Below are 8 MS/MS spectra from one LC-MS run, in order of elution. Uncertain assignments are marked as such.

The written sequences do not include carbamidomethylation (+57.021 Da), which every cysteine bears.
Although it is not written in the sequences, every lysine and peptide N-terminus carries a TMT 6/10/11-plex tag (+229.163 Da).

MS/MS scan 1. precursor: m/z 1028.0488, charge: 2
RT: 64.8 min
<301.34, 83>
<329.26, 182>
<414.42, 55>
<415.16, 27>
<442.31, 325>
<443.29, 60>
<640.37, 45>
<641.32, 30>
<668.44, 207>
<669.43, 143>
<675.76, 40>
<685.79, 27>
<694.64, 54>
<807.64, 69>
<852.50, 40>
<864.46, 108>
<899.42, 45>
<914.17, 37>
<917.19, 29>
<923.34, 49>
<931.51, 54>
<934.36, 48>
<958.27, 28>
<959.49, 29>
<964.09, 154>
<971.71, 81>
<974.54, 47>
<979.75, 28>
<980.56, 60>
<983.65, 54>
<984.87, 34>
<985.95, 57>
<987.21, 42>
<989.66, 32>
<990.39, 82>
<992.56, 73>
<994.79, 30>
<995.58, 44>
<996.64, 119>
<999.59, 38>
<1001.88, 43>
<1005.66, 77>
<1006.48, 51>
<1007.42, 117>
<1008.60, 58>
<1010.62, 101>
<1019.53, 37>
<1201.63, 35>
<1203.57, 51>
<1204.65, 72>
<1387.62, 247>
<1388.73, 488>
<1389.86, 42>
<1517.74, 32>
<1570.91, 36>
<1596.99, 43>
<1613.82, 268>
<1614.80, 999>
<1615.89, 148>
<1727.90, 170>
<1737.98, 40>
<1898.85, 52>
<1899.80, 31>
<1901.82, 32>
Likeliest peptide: VIPEPSPTSQTIQEGSR
P(correct): 0.60
Fragment annotation: [(301.34, "a1"), (329.26, "b1"), (414.42, "a2"), (442.31, "b2"), (443.29, "b2+i"), (640.37, "a4"), (668.44, "b4"), (807.64, "y15²⁺"), (852.50, "b6"), (931.51, "b7-H2O"), (1005.66, "y9"), (1006.48, "y9+i"), (1203.57, "y11"), (1387.62, "y13"), (1613.82, "y15")]

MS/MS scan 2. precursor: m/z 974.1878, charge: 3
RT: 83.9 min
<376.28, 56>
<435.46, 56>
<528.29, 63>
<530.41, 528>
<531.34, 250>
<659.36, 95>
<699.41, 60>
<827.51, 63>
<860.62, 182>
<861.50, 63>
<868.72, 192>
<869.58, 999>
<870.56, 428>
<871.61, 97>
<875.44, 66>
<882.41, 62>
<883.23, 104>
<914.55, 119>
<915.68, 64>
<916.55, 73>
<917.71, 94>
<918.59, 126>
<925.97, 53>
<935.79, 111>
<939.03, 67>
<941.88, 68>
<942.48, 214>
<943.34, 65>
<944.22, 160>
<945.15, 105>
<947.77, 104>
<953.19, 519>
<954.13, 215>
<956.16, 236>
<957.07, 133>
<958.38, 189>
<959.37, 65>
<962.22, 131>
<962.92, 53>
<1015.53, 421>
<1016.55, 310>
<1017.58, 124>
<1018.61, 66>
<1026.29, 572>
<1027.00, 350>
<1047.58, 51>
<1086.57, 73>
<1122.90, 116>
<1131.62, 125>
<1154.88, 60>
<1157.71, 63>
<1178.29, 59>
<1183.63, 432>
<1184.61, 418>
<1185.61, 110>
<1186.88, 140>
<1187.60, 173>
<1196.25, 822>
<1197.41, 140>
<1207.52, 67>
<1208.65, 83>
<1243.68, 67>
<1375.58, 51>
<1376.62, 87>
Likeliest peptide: NALGNQSTPAPPTGEVADTPLEPGK via the M+1 peak
P(correct): 0.90
Protein: Transforming acidic coiled-coil-containing protein 2 (TACC2, O95359); Residues the ladder does not order: N1-L3, G4-N5, P9-A10, P11-V16, A17-T19, P20-L21, P23-G24
Fragment annotation: [(376.28, "y1"), (435.46, "y6²⁺"), (528.29, "b3"), (530.41, "y3"), (531.34, "y3+i"), (659.36, "y4"), (699.41, "b5"), (827.51, "b6"), (869.58, "y6"), (870.56, "y6+i"), (882.41, "b16²⁺"), (914.55, "b7"), (915.68, "b7+i"), (944.22, "y17-H2O²⁺"), (953.19, "y17²⁺"), (1015.53, "b8"), (1016.55, "b8+i"), (1026.29, "b19²⁺"), (1183.63, "b10"), (1186.88, "b22-H2O²⁺")]

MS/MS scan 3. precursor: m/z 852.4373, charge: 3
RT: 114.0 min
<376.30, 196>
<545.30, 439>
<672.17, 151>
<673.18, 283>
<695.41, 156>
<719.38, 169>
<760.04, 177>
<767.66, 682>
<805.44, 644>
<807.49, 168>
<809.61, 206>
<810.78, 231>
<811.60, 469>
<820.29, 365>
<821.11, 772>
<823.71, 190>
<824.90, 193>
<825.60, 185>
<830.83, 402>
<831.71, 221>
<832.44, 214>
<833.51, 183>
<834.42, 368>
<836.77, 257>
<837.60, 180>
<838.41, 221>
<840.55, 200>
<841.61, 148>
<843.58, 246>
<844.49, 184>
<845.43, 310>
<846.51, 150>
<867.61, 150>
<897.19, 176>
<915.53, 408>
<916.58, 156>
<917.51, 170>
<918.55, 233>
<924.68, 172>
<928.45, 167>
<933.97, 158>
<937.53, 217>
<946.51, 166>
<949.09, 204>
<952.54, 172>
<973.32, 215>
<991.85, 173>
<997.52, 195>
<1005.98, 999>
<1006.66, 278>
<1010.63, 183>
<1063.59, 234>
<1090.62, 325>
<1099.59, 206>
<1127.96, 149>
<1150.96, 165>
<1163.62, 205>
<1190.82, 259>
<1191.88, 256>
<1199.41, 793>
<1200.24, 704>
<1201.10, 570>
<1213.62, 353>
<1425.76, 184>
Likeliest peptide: AEDNADTLALVFEAPNQEK with a sodium ion in place of a proton (+21.982 Da); the site is not settled
P(correct): 0.90
Protein: Proliferating cell nuclear antigen (PCNA, P12004)
Fragment annotation: [(376.30, "y1"), (545.30, "b3"), (672.17, "b11²⁺"), (805.44, "y12²⁺"), (821.11, "b13²⁺"), (845.43, "b6"), (846.51, "b6+i"), (915.53, "y6"), (916.58, "y6+i"), (928.45, "b7-H2O"), (946.51, "b7"), (949.09, "y15²⁺"), (1005.98, "y16²⁺"), (1063.59, "y17²⁺"), (1090.62, "b18²⁺"), (1127.96, "y18²⁺"), (1213.62, "y8"), (1425.76, "y10")]

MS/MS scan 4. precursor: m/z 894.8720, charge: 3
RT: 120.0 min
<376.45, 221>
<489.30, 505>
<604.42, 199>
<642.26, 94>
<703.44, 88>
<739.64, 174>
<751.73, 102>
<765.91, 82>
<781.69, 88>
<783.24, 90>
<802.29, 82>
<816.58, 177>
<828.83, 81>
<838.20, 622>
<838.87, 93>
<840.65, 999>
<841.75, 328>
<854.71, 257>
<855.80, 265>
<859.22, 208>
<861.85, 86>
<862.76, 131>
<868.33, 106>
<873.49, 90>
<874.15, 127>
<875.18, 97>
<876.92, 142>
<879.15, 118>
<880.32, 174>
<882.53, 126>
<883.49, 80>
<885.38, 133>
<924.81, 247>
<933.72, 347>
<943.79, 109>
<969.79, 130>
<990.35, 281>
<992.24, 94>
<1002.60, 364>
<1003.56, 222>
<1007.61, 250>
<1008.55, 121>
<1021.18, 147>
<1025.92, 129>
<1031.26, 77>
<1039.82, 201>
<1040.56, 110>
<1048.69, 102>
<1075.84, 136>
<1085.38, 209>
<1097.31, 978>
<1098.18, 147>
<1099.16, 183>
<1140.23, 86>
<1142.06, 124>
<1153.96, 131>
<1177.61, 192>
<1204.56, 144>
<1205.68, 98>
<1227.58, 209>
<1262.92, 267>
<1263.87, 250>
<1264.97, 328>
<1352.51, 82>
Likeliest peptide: VAIEHLDKISDSVLVDIK via the M+1 peak
P(correct): 0.99
Protein: T-complex protein 1 subunit epsilon (CCT5, P48643); Residues the ladder does not order: V1-I3, E4-D7, K8-I9, S12-V13
Fragment annotation: [(489.30, "y2"), (604.42, "y3"), (703.44, "y4"), (739.64, "b9²⁺"), (783.24, "b10²⁺"), (816.58, "y5"), (838.20, "y11²⁺"), (840.65, "b11²⁺"), (933.72, "b13²⁺"), (990.35, "b14²⁺"), (1002.60, "y7"), (1003.56, "y7+i"), (1007.61, "b7"), (1008.55, "b7+i"), (1039.82, "b15²⁺"), (1085.38, "y15²⁺"), (1097.31, "b16²⁺"), (1153.96, "b17²⁺")]

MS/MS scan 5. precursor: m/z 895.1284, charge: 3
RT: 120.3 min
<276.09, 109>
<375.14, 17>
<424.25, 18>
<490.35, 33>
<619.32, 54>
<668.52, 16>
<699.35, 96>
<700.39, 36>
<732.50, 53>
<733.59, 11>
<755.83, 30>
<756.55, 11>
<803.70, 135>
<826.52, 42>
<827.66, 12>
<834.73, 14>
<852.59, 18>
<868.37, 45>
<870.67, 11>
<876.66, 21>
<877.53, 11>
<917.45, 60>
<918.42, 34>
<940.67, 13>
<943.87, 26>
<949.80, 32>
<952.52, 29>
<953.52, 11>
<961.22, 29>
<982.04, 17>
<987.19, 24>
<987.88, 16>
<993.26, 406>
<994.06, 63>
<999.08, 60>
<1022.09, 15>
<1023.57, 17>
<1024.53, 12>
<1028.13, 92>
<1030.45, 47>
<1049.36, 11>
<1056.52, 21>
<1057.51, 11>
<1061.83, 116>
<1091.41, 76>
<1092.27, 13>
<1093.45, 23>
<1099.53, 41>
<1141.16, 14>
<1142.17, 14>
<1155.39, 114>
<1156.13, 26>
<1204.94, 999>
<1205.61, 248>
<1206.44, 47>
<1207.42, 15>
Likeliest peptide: FTCPVCLEVYEKPVQVPC
P(correct): 0.75
Fragment annotation: [(276.09, "y2"), (699.35, "y6"), (700.39, "y6+i"), (993.26, "b12²⁺"), (1056.52, "y7"), (1057.51, "y7+i"), (1091.41, "b14²⁺"), (1155.39, "b15²⁺"), (1204.94, "b16²⁺")]

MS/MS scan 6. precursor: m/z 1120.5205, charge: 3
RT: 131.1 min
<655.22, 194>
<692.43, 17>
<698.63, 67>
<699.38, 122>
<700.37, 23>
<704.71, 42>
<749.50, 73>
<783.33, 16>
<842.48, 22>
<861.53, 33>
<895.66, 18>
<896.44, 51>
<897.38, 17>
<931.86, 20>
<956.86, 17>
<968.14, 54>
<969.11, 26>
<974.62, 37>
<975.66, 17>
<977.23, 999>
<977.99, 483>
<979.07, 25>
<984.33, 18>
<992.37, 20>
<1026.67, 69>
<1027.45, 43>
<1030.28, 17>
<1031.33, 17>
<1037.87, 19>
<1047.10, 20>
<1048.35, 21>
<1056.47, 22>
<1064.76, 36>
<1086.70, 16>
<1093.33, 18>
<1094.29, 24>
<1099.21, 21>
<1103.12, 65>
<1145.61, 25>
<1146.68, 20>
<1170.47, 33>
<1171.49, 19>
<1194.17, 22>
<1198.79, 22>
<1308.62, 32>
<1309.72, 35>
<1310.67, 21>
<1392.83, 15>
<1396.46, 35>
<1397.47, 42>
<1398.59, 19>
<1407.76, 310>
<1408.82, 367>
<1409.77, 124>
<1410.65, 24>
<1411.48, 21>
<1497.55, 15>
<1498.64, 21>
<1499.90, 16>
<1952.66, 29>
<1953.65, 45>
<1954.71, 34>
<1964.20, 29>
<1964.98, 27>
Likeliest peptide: LQLNYLGNYVPN[Deamidated]GWTPEGGCGFCNQDR
P(correct): 0.70
Fragment annotation: [(655.22, "b9²⁺"), (749.50, "y13²⁺"), (842.48, "y14²⁺"), (861.53, "b5"), (896.44, "y7"), (897.38, "y7+i"), (974.62, "b6"), (975.66, "b6+i"), (977.23, "y17²⁺"), (1026.67, "y18²⁺"), (1056.47, "y8"), (1145.61, "b8"), (1146.68, "b8+i"), (1170.47, "y10"), (1171.49, "y10+i"), (1308.62, "b9"), (1396.46, "y12"), (1407.76, "b10"), (1497.55, "y13"), (1952.66, "y17")]

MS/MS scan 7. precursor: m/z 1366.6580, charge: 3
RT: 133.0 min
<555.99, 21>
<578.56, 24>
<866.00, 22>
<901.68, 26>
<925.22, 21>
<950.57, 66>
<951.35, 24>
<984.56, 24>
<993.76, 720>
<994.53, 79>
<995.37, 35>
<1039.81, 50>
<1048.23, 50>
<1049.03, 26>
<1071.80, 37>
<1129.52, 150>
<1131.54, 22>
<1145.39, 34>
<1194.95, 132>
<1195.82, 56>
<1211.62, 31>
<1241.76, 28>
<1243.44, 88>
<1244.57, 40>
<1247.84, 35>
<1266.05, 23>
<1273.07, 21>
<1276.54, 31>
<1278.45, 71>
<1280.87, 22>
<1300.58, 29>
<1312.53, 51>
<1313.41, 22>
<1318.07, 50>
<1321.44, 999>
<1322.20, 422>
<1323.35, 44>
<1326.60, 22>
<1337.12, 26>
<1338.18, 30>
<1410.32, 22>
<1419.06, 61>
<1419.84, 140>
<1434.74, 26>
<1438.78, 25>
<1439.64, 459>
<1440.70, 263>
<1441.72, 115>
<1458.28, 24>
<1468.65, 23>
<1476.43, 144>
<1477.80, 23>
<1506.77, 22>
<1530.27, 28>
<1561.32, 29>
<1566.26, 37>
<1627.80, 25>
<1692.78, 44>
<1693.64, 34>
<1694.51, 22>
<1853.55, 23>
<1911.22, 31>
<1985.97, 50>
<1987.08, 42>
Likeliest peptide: CWSSDTYNPVPGVM[Oxidation]DGVPSANNYQGGFGTTLMAK via the M+2 peak
P(correct): 0.55
Close rivals: CWSSDTYNPVP[Oxidation]GVMDGVPSANNYQGGFGTTLMAK via the M+2 peak (0.10); CWSSDTYN[Deamidated]PVPGVM[Oxidation]DGVPSANNYQGGFGTTLMAK via the M+1 peak (0.05)
Fragment annotation, taking the likeliest candidate: [(866.00, "y14²⁺"), (950.57, "y7"), (993.76, "y17²⁺"), (1129.52, "b7"), (1211.62, "y10"), (1243.44, "b8"), (1244.57, "b8+i"), (1312.53, "a9"), (1439.64, "b10"), (1440.70, "b10+i"), (1692.78, "b13"), (1693.64, "b13+i"), (1985.97, "y17"), (1987.08, "y17+i")]

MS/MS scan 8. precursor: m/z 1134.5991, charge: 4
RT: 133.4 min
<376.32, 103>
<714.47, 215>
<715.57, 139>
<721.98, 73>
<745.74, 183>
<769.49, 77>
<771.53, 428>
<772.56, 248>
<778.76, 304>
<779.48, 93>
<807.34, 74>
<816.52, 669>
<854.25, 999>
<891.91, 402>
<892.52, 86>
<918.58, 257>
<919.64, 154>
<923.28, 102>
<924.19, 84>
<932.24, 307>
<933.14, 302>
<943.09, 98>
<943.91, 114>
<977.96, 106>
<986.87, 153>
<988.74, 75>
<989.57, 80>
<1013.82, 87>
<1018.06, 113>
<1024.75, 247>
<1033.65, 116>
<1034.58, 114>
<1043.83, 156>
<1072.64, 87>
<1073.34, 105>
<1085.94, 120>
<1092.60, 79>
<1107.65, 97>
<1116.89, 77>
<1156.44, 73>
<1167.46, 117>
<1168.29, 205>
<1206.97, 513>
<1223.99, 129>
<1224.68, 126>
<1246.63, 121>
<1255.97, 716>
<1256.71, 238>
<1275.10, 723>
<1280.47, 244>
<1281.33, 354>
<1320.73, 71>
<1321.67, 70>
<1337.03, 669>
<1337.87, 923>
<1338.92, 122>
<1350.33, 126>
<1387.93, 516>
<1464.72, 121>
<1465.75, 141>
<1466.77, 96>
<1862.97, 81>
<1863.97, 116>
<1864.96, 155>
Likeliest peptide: VAVNGVQLHYQQTGEGDHAVLLLPGMLGSGETDFGPQLK via the M+1 peak
P(correct): 0.45
Close rivals: VAVN[Deamidated]GVQLHYQQTGEGDHAVLLLPGMLGSGETDFGPQLK (0.15); VAVNGVQLHYQ[Deamidated]QTGEGDHAVLLLPGMLGSGETDFGPQLK (0.10); VAVNGVQLHYQQ[Deamidated]TGEGDHAVLLLPGMLGSGETDFGPQLK (0.05)
Fragment annotation, taking the likeliest candidate: [(376.32, "y1"), (714.47, "y4"), (745.74, "b19³⁺"), (769.49, "b6"), (771.53, "y5"), (772.56, "y5+i"), (778.76, "b20³⁺"), (816.52, "b21³⁺"), (854.25, "b22³⁺ or b14-H2O²⁺"), (891.91, "b23³⁺"), (918.58, "y6"), (919.64, "y6+i"), (932.24, "y16²⁺"), (943.09, "b25³⁺"), (986.87, "b26³⁺"), (988.74, "y17²⁺"), (1013.82, "b17²⁺"), (1033.65, "y7"), (1072.64, "b29³⁺"), (1092.60, "y19-H2O²⁺"), (1167.46, "b20²⁺"), (1168.29, "b32³⁺"), (1223.99, "b21²⁺"), (1280.47, "b22²⁺"), (1320.73, "y10"), (1321.67, "y10+i"), (1337.03, "b23²⁺"), (1464.72, "y12"), (1862.97, "y16"), (1863.97, "y16+i")]

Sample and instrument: Organism: Homo sapiens. Enzyme used for proteolysis: trypsin. Measured on Orbitrap Fusion Lumos (CID). Fragments were measured at unit resolution, so match them within 0.5 m/z.